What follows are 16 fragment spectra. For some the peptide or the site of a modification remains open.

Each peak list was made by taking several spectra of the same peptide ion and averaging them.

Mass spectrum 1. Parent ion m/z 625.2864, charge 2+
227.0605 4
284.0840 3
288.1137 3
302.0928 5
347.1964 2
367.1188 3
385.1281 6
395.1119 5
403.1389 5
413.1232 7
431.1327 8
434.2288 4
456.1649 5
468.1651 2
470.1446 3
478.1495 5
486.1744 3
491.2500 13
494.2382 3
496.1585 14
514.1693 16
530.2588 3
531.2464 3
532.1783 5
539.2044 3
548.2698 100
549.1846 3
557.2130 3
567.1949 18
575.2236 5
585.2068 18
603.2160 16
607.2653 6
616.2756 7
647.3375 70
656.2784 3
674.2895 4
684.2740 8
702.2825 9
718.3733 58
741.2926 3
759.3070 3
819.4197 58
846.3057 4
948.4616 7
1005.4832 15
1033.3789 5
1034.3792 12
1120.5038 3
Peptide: EDGETAVGGSTAR
Match confidence: confident
Identified fragments: b2-18 (227.0605), b3-18 (284.0840), internal-GET (288.1137), b3 (302.0928), y3 (347.1964), a4 (403.1389), b4-18 (413.1232), b4 (431.1327), y4 (434.2288), y5 (491.2500), y11-18^2 (494.2382), b5-18 (514.1693), y6-18 (530.2588), y6-17 (531.2464), b5 (532.1783), y6 (548.2698), a6 (575.2236), b6-18 (585.2068), b6 (603.2160), prec-18^2 (616.2756), y7 (647.3375), a7 (674.2895), b7-18 (684.2740), b7 (702.2825), y8 (718.3733), b8-18 (741.2926), b8 (759.3070), y9 (819.4197), y10 (948.4616), y11 (1005.4832), y12 (1120.5038)

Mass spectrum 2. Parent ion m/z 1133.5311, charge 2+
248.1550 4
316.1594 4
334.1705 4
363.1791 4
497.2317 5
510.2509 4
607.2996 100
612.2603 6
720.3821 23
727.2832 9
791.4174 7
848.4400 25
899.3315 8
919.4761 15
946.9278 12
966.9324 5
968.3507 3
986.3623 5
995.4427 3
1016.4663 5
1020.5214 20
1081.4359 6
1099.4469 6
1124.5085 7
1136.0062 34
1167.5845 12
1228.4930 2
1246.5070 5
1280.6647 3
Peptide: FSVYDDGDSLFTAGALPFDTK
Match confidence: confident
Identified fragments: y2 (248.1550), b3-18 (316.1594), b3 (334.1705), y3 (363.1791), b4 (497.2317), y4 (510.2509), y5 (607.2996), b5 (612.2603), y6 (720.3821), b6 (727.2832), y7 (791.4174), y8 (848.4400), b8 (899.3315), y9 (919.4761), y18^2 (966.9324), b9-18 (968.3507), b9 (986.3623), y19^2 (1016.4663), y10 (1020.5214), b10-18 (1081.4359), b10 (1099.4469), prec-18^2 (1124.5085), y11 (1167.5845), b11-18 (1228.4930), b11 (1246.5070), y12 (1280.6647)

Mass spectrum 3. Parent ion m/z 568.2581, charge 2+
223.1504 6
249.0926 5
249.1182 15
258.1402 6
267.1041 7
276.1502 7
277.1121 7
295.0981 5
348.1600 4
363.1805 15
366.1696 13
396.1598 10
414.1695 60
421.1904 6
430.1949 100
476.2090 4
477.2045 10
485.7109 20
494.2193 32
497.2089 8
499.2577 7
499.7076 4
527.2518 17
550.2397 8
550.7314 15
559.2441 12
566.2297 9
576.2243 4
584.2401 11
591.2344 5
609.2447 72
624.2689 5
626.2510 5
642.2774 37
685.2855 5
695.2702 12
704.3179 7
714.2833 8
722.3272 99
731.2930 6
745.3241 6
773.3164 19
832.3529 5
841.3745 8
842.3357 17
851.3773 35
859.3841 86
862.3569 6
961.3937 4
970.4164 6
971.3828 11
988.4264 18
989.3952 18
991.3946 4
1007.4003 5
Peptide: FEHIDMSEK
Match confidence: confident
Identified fragments: internal-EH-18 (249.0926), a2 (249.1182), y2-18 (258.1402), internal-EH (267.1041), y2 (276.1502), b2 (277.1121), y3 (363.1805), internal-HID (366.1696), b3-18 (396.1598), b3 (414.1695), y7-18^2 (421.1904), y7^2 (430.1949), y4-18 (476.2090), y8-18^2 (485.7109), y4 (494.2193), internal-HIDM (497.2089), a4 (499.2577), b4 (527.2518), prec-18^2 (559.2441), y5-18 (591.2344), y5 (609.2447), b5-18 (624.2689), b5 (642.2774), y6-18 (704.3179), y6 (722.3272), a6 (745.3241), b6 (773.3164), y7-18 (841.3745), b7-18 (842.3357), y7 (859.3841), a8 (961.3937), y8-18 (970.4164), b8-18 (971.3828), y8 (988.4264), b8 (989.3952)

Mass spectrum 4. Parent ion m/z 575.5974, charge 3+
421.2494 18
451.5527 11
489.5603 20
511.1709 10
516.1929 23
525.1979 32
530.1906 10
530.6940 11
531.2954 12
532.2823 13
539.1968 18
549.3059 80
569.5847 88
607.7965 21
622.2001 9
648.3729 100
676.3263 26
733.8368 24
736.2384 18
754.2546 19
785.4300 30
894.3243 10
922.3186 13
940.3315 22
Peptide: EEDHENWHVQVFR
Match confidence: confident
Identified fragments: y3 (421.2494), y11^3 (489.5603), b4 (511.1709), b8-18^2 (530.1906), b8-18^2 M+1 (530.6940), y4-18 (531.2954), y4-17 (532.2823), b8^2 (539.1968), y4 (549.3059), prec-18^3 (569.5847), y9^2 (607.7965), b5-18 (622.2001), y5 (648.3729), y10^2 (676.3263), y11^2 (733.8368), b6-18 (736.2384), b6 (754.2546), y6 (785.4300), b7-18 (922.3186), b7 (940.3315)

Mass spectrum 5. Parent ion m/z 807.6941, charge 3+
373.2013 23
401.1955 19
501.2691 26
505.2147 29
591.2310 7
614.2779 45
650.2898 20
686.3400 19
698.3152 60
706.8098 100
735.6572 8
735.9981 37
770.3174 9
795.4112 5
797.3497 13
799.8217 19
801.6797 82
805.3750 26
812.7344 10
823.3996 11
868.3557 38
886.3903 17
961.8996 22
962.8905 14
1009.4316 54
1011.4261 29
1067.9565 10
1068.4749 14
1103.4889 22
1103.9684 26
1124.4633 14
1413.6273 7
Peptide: ESAIVWHHHEADPDFGSC(cam)QAK
Match confidence: probable
Identified fragments: a4 (373.2013), b4 (401.1955), y9^2 (505.2147), y6 (650.2898), b6 (686.3400), b12^2 (706.8098), y19^3 (735.6572), a7 (795.4112), y7 (797.3497), y14^2 (799.8217), prec-18^3 (801.6797), b7-18 (805.3750), b7 (823.3996), y15^2 (868.3557), b15^2 (886.3903), y9 (1009.4316), y10 (1124.4633)

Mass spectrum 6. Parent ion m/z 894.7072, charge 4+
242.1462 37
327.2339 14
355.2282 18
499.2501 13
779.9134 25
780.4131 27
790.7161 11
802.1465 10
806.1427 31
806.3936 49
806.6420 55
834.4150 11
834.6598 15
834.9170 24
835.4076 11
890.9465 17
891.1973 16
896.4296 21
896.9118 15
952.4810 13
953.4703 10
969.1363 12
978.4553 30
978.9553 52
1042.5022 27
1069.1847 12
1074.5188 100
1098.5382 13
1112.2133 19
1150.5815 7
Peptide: GAILPGYHADIVVWKPETEFQLDNNHAIYHK
Match confidence: possible
Identified fragments: b3 (242.1462), a4 (327.2339), b4 (355.2282), y28^4 (834.4150), y28^4 M+1 (834.6598), y28^4 M+2 (834.9170), y16^2 (978.4553), y16^2 M+1 (978.9553), y17^2 (1042.5022), y27^3 (1074.5188), y28^3 (1112.2133)

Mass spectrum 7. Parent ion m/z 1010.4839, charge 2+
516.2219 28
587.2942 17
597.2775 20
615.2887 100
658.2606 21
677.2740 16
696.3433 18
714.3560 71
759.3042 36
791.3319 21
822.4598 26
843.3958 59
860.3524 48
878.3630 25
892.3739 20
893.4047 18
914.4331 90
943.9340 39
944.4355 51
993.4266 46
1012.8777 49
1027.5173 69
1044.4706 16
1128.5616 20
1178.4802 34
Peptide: ELSDAVVEAITTSEAGETTP
Match confidence: probable
Identified fragments: b5 (516.2219), a6 (587.2942), b6-18 (597.2775), b6 (615.2887), b7-18 (696.3433), b7 (714.3560), y8 (791.3319), b8 (843.3958), y9 (892.3739), b9 (914.4331), y10 (993.4266), b10 (1027.5173), b11 (1128.5616)

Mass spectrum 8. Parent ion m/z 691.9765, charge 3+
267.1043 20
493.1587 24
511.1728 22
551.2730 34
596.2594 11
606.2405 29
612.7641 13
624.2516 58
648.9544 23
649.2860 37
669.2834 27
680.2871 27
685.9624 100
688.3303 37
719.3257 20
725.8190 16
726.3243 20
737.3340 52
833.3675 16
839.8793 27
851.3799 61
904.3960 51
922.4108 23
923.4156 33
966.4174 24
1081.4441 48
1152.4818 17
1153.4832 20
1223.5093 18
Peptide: EHEDLLNAADDYHFQEK
Match confidence: confident
Identified fragments: b2 (267.1043), b4-18 (493.1587), b4 (511.1728), y4 (551.2730), a5 (596.2594), b5-18 (606.2405), b5 (624.2516), y16^3 (648.9544), y16^3 M+1 (649.2860), y11^2 (669.2834), prec-18^3 (685.9624), y5 (688.3303), b6-18 (719.3257), y12^2 (725.8190), y12^2 M+1 (726.3243), b6 (737.3340), b7-18 (833.3675), y14^2 (839.8793), b7 (851.3799), y15^2 (904.3960), b8 (922.4108), y7 (966.4174), y8 (1081.4441), y9 (1152.4818), y9 M+1 (1153.4832), b11 (1223.5093)

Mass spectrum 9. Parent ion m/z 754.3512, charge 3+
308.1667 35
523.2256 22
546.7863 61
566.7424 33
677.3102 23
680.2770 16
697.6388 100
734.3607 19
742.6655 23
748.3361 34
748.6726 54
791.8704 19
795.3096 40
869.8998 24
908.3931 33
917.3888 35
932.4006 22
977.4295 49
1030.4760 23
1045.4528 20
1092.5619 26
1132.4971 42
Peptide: GIHSEYTELVSHLDEGSMEK
Match confidence: probable
Identified fragments: b3 (308.1667), y9^2 (523.2256), y10^2 (566.7424), b12^2 (677.3102), y6 (680.2770), y18^3 (697.6388), prec-18^3 (748.3361), prec-17^3 (748.6726), y7 (795.3096), y8 (908.3931), b8 (917.3888), y17^2 (977.4295), b9 (1030.4760), y9 (1045.4528), y10 (1132.4971)

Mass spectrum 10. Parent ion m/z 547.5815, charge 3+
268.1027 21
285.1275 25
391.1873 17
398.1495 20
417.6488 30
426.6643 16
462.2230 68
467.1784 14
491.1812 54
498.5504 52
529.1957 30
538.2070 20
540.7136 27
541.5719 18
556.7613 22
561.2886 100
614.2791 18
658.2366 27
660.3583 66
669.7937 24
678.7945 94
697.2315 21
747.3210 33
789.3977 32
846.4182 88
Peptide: FHEDEHGEVVAESR
Match confidence: confident
Identified fragments: b2 (285.1275), y3 (391.1873), b6^2 (398.1495), b7^2 (426.6643), y4 (462.2230), b8^2 (491.1812), y13^3 (498.5504), b4 (529.1957), b9^2 (540.7136), prec-18^3 (541.5719), y10^2 (556.7613), y5 (561.2886), y11^2 (614.2791), b5 (658.2366), y6 (660.3583), y12-18^2 (669.7937), y12^2 (678.7945), y13^2 (747.3210), y7 (789.3977), y8 (846.4182)

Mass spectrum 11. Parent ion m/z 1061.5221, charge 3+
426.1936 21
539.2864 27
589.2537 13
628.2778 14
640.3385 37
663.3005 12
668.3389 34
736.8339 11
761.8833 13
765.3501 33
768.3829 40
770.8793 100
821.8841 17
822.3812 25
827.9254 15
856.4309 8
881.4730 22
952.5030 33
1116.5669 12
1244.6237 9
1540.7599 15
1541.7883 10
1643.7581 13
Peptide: GFNVLHPMGWDAFGLPAEQYAIQTGTHPK
Match confidence: probable
Identified fragments: internal-PAEQ (426.1936), y5 (539.2864), internal-PAEQY (589.2537), y6 (640.3385), b12^2 (663.3005), b6 (668.3389), b13^2 (736.8339), y14-18^2 (761.8833), b14^2 (765.3501), y7 (768.3829), y14^2 (770.8793), b15^2 (821.8841), b15^2 M+1 (822.3812), y8 (881.4730), y9 (952.5030), y14 (1540.7599), y14 M+1 (1541.7883)

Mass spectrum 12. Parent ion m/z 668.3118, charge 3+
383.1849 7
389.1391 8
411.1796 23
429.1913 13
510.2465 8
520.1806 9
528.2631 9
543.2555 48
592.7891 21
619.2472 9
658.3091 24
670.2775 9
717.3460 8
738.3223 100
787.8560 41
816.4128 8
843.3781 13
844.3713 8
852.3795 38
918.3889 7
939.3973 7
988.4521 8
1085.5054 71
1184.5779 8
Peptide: EGIEVC(cam)MVPSADRPDEAK
Match confidence: probable
Identified fragments: internal-EVC(cam) (389.1391), b4-18 (411.1796), b4 (429.1913), b5-18 (510.2465), internal-EVC(cam)M (520.1806), b5 (528.2631), y10^2 (543.2555), y11^2 (592.7891), y12^2 (658.3091), b6-18 (670.2775), y13^2 (738.3223), y14^2 (787.8560), y15-18^2 (843.3781), y15^2 (852.3795), b8 (918.3889), y9 (988.4521), y10 (1085.5054), y11 (1184.5779)

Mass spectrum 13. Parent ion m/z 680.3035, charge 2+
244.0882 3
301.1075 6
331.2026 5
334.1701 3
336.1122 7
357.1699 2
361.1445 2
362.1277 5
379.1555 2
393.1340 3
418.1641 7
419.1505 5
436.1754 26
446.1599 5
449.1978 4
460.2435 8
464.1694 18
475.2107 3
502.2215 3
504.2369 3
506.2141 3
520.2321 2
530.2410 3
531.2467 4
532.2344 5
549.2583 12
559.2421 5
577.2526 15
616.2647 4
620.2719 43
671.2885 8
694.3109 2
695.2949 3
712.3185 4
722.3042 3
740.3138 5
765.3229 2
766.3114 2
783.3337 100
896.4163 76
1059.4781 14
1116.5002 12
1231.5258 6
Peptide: GADGYLYC(cam)EGVR
Match confidence: confident
Identified fragments: b3 (244.0882), b4 (301.1075), y3 (331.2026), internal-GYL (334.1701), internal-DGY (336.1122), a5 (436.1754), b5-18 (446.1599), internal-DGYL (449.1978), y4 (460.2435), b5 (464.1694), y8^2 (530.2410), a6 (549.2583), b6-18 (559.2421), b6 (577.2526), y10^2 (616.2647), y5 (620.2719), prec-18^2 (671.2885), a7 (712.3185), b7-18 (722.3042), b7 (740.3138), y6-18 (765.3229), y6-17 (766.3114), y6 (783.3337), y7 (896.4163), y8 (1059.4781), y9 (1116.5002), y10 (1231.5258)

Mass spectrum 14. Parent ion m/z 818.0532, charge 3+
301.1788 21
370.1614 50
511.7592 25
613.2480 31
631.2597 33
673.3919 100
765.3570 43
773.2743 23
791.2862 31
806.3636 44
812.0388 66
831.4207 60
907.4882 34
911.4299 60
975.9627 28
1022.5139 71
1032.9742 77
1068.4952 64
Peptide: GTGTANQ(deam)C(cam)PTIDGGVDSFPFKPGK
Match confidence: likely
Competing matches: GTGTAN(deam)QC(cam)PTIDGGVDSFPFKPGK (unlikely)
Identified fragments for the leading candidate: y3 (301.1788), b5-18 (370.1614), y9^2 (511.7592), b7-18 (613.2480), b7 (631.2597), y6 (673.3919), y22^3 (765.3570), b8-18 (773.2743), b8 (791.2862), prec-18^3 (812.0388), y16^2 (831.4207), y8 (907.4882), y17^2 (911.4299), y18^2 (975.9627), y9 (1022.5139), y19^2 (1032.9742), y20^2 (1068.4952)

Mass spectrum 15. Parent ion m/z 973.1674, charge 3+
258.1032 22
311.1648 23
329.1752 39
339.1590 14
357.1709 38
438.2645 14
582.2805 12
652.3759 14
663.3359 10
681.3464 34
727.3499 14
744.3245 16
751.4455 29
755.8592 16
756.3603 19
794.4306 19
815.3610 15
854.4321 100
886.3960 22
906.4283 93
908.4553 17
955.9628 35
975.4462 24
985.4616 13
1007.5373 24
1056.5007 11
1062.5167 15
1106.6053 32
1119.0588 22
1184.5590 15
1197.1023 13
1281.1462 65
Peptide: EAGVPAGVLNVVPGFGPTAGAAVAAHMDVDK
Match confidence: confident
Identified fragments: b3 (258.1032), a4 (329.1752), b4-18 (339.1590), b4 (357.1709), internal-PAGVL (438.2645), b7 (582.2805), b8-18 (663.3359), b8 (681.3464), y15^2 (727.3499), y6 (744.3245), y16^2 (755.8592), y16^2 M+1 (756.3603), b9 (794.4306), y7 (815.3610), y8 (886.3960), y19^2 (906.4283), y20^2 (955.9628), y9 (985.4616), b11 (1007.5373), y10 (1056.5007), y22^2 (1062.5167), b12 (1106.6053), y23^2 (1119.0588), y12 (1184.5590), y25^2 (1197.1023), y27^2 (1281.1462)

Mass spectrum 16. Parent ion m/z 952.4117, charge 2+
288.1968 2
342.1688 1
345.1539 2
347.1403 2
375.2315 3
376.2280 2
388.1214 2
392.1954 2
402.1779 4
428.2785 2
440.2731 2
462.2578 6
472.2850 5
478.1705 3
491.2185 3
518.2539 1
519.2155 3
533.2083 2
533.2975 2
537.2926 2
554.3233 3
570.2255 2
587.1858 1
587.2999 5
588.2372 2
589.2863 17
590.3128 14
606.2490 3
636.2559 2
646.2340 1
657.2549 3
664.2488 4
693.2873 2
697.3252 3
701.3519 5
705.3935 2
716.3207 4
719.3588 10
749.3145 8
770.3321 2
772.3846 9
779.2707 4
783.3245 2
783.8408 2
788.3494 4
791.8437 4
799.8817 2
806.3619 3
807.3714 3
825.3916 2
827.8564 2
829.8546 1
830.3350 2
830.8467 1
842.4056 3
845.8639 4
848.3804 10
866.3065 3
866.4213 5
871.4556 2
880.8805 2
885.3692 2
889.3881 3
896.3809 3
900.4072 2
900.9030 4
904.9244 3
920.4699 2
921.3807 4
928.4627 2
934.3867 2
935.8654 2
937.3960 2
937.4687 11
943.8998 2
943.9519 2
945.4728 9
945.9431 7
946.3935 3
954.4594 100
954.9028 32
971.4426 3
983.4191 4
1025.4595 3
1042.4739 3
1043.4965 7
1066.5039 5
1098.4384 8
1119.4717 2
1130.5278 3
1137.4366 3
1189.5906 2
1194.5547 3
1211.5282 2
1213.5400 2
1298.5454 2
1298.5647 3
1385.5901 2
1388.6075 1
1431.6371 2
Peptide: GSTC(cam)LSSLDSFC(cam)PTTDR
Match confidence: confident
Identified fragments: b4-18 (388.1214), a5 (491.2185), b5 (519.2155), b6-18 (588.2372), y5 (589.2863), b6 (606.2490), b7 (693.2873), y6 (749.3145), b8-18 (788.3494), b8 (806.3619), y14^2 (829.8546), y7 (896.3809), b9 (921.3807), prec-17^2 (943.8998), y8 (983.4191), y9 (1098.4384), y10 (1211.5282), y11 (1298.5647), y12 (1385.5901)

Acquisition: The sample is from Zea mays. Acquired with CID fragmentation.